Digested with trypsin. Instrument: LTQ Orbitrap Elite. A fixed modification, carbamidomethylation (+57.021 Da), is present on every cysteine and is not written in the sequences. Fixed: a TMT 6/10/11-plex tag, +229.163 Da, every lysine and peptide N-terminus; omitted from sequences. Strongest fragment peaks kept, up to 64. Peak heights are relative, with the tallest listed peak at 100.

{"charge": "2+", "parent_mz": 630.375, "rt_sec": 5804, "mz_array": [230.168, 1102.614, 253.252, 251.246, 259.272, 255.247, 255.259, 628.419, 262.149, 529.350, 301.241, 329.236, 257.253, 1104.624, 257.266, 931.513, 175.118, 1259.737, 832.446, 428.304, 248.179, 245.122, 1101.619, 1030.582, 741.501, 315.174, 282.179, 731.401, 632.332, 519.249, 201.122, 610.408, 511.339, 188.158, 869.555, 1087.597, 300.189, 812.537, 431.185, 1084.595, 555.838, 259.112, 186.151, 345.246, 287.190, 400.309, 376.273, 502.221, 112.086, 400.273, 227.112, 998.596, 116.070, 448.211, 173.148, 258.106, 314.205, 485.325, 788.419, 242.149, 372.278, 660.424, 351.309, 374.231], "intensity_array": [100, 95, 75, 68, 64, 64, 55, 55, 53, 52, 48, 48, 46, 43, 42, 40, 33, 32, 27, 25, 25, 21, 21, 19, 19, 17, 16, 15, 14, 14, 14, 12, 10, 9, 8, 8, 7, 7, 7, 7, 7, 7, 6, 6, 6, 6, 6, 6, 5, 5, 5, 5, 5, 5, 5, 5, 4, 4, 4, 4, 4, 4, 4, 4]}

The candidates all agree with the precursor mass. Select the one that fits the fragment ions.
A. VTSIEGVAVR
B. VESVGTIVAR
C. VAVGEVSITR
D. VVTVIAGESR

It's D: VVTVIAGESR. In terms of matched b and y ions, the counts are 3 for A, 3 for B, 4 for C and 16 for D.

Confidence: 99%
Matched peaks:
R-17 immonium 112.086
y1 175.118
whole tag 230.168
int. IAG 242.149
y2-17 245.122
int. AGE 258.106
y2 262.149
int. VTV-18 282.179
int. VTV 300.189
a1 301.241
int. TVI 314.205
b1 329.236
a2 400.309
b2 428.304
y4-17 431.185
y4 448.211
y5-17 502.221
b3-18 511.339
y5 519.249
b3 529.350
b4-18 610.408
b4 628.419
y6 632.332
y7 731.401
b5 741.501
b6 812.537
y8 832.446
b7 869.555
y9 931.513
b8 998.596
precursor 1259.737